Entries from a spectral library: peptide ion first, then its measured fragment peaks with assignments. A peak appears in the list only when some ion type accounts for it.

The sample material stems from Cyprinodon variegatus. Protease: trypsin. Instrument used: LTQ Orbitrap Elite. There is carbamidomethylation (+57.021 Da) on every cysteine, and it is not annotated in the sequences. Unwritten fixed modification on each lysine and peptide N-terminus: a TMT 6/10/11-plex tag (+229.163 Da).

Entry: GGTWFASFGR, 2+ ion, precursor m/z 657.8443
112.087: 5 [imm. R-NH3]
120.081: 51 [imm. F]
158.093: 12 [y1-NH3]
175.119: 27 [y1]
215.114: 18 [y2-NH3]
230.170: 100 [intact tag]
232.141: 6 [y2]
287.191: 6 [b1]
362.182: 4 [y3-NH3]
417.267: 7 [a3]
466.242: 6 [y4]
603.345: 19 [a4]
631.340: 29 [b4]
778.408: 10 [b5]
849.446: 10 [b6]
870.422: 11 [y7]
Match confidence: confident

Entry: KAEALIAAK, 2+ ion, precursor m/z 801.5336
230.170: 46 [intact tag]
376.276: 16 [y1]
447.313: 11 [y2]
486.316: 7 [b5 2+]
518.351: 9 [y3]
559.433: 7 [a1]
587.428: 14 [b1]
630.470: 4 [a2]
631.433: 8 [y4]
658.464: 4 [b2]
744.519: 4 [y5]
759.510: 5 [a3]
787.506: 20 [b3]
815.553: 5 [y6]
830.553: 3 [a4]
858.546: 27 [b4]
943.629: 13 [a5]
971.628: 33 [b5]
1015.624: 5 [y8]
1084.714: 10 [b6]
1155.745: 16 [b7]
1602.055: 100 [prec]
Match confidence: confident

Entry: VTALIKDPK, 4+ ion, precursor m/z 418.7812
230.170: 63 [intact tag]
237.168: 5 [y2 2+]
301.244: 5 [a1]
329.239: 15 [b1]
376.276: 32 [y1]
412.276: 6 [b2-H2O]
430.287: 37 [b2]
473.295: 26 [int(KD)]
473.331: 100 [y2]
483.314: 9 [b3-H2O]
501.323: 74 [b3]
529.852: 9 [y5 2+]
542.877: 9 [b6 2+]
586.377: 8 [int(IKD)]
588.357: 15 [y3]
614.407: 36 [b4]
1199.774: 78 [b7]
Match confidence: confident

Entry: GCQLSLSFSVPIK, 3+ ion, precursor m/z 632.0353
120.081: 35 [imm. F]
230.170: 41 [intact tag]
293.710: 10 [y3 2+]
376.276: 56 [y1]
447.224: 13 [b2]
489.360: 24 [y2]
547.286: 7 [a3]
575.281: 35 [b3]
586.413: 100 [y3]
688.365: 37 [b4]
747.403: 8 [a5]
757.386: 25 [b5-H2O]
772.509: 7 [y5]
775.397: 60 [b5]
888.482: 18 [b6]
957.498: 11 [b7-H2O]
975.515: 13 [b7]
1191.598: 9 [b9-H2O]
Match confidence: confident

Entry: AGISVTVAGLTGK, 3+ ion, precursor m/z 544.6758
230.170: 100 [intact tag]
376.276: 68 [y1]
379.736: 25 [y6-NH3 2+]
433.297: 48 [y2]
471.314: 33 [b3]
530.350: 16 [a4]
534.345: 51 [y3]
540.336: 25 [b4-H2O]
558.346: 86 [b4]
629.419: 21 [y4-H2O]
657.413: 55 [b5]
704.452: 31 [y5]
740.448: 60 [b6-H2O]
758.462: 57 [b6]
985.590: 30 [b9]
Match confidence: confident

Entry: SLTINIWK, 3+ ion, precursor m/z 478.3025
159.092: 14 [imm. W]
230.170: 100 [intact tag]
273.167: 4 [y2-NH3 2+]
317.202: 9 [b1]
376.276: 19 [y1]
430.285: 14 [b2]
503.338: 7 [a3]
513.324: 11 [b3-H2O]
531.332: 32 [b3]
562.356: 39 [y2]
616.421: 10 [a4]
644.413: 8 [b4]
758.464: 8 [b5]
Match confidence: confident